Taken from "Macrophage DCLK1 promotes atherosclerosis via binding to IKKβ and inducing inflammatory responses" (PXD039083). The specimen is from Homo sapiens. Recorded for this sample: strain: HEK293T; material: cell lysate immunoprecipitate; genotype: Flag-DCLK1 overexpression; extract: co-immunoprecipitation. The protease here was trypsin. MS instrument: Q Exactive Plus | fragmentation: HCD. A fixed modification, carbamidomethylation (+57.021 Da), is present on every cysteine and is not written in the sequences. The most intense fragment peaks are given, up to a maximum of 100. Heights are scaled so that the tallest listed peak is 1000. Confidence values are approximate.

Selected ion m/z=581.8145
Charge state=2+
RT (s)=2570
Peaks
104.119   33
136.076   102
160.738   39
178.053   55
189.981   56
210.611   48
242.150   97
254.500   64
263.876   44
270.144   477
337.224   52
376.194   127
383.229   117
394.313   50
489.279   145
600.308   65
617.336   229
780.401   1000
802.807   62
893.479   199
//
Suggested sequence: M(+15.99)ATLLAYLGPP
Confidence in the match: less likely
Peak labels: imm Y = 136.076, y(3) = 270.144, y(4) = 383.229, b(6) = 617.336, b(7) = 780.401, b(8) = 893.479